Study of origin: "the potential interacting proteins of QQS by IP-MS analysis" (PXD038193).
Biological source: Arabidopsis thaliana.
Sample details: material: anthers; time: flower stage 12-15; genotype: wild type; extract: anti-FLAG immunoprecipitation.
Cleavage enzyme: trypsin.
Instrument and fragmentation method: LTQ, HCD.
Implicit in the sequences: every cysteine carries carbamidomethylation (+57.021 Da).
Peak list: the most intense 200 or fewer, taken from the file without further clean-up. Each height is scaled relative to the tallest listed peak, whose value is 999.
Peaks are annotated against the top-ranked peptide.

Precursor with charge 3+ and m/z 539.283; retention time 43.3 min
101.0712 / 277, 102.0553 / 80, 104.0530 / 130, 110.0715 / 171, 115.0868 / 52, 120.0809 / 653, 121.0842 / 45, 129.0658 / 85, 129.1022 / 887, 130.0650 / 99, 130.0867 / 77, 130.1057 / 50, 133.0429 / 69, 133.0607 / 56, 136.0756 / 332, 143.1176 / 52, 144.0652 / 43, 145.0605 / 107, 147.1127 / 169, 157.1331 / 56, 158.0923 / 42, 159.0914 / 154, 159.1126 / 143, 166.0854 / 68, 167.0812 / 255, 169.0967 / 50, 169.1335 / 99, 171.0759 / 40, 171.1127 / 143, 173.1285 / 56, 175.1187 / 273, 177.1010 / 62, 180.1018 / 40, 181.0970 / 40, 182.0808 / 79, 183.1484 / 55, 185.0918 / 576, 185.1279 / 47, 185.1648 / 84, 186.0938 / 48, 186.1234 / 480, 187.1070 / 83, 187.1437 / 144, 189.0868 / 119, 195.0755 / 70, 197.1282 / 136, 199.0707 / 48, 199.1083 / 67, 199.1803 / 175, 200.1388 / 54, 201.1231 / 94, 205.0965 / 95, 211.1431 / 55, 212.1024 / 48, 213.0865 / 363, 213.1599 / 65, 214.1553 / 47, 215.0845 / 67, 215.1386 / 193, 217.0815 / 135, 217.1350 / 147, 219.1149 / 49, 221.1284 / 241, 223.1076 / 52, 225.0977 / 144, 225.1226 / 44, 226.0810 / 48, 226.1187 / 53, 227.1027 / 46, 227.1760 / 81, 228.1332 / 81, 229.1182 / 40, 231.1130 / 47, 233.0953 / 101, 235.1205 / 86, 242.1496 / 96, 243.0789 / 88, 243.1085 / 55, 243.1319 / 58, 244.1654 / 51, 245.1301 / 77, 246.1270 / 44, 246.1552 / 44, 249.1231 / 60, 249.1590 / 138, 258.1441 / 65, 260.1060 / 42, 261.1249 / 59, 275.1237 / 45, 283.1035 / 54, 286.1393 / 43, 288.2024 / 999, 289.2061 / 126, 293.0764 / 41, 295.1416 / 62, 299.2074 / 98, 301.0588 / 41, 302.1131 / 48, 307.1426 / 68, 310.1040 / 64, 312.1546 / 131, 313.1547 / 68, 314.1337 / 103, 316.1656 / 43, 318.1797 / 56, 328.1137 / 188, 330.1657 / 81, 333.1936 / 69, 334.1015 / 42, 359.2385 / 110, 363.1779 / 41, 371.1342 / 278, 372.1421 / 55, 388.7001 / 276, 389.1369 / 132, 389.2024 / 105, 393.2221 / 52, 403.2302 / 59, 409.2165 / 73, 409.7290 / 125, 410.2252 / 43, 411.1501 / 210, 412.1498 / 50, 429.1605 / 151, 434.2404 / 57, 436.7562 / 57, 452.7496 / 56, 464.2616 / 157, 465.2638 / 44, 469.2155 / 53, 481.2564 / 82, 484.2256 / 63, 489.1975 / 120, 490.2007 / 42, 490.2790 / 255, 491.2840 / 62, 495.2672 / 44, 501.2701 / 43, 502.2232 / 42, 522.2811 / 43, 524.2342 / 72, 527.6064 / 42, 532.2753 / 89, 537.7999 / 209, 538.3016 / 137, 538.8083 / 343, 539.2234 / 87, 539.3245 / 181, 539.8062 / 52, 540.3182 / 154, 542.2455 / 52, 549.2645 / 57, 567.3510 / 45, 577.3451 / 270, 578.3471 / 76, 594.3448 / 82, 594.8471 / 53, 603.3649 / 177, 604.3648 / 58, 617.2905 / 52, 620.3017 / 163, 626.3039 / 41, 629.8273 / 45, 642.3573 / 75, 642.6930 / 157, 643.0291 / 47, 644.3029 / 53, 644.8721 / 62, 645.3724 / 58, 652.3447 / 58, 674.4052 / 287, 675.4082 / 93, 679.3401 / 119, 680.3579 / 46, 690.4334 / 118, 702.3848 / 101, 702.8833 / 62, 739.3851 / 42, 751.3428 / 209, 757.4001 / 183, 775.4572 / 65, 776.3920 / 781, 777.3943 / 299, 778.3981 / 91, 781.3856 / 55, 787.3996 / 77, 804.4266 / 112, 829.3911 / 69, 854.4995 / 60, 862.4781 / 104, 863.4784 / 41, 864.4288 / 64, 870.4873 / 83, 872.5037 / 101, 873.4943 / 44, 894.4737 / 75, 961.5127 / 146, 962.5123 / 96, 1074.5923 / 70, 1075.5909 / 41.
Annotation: 175.1187 (y1), 288.2024 (y2), 403.2302 (y3), 532.2753 (y4), 679.3401 (y5), 776.3920 (y6), 388.7001 (y6++), 452.7496 (y7++), 961.5127 (y8), 481.2564 (y8++), 1074.5923 (y9), 594.3448 (y10++), 644.8721 (y11++), 702.3848 (y12++), 213.0865 (b2), 328.1137 (b3), 429.1605 (b4), 542.2455 (b5), 158.0923 (y1-NH3), 195.0755 (b2-H2O), 310.1040 (b3-H2O), 411.1501 (b4-H2O), 524.2342 (b5-H2O), 185.0918 (a2), 299.2074 (LGK internal), 312.1546 (DTI-H2O internal), 314.1337 (PDT internal), 330.1657 (DTI internal), 489.1975 (PFED internal), 102.0553 (immonium E), 120.0809 (immonium F), 121.0842 (immonium F M+1), 186.0938 (a2 M+1), 289.2061 (y2 M+1), 389.2024 (y6++ M+1), 412.1498 (b4-H2O M+1), 490.2007 (PFED internal M+1), 594.8471 (y10++ M+1), 645.3724 (y11++ M+1), 702.8833 (y12++ M+1), 777.3943 (y6 M+1), 778.3981 (y6 M+2), 962.5123 (y8 M+1), 1075.5909 (y9 M+1)
Candidates, best first:
1. DPDTILGKPFEDIR (0.99)
Chemical formula: C72H114N18O24 | Calculated monoisotopic mass: 1614.8253 Da | Matched intensity: 32% | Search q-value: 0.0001 | Order taken from the database: D1-P2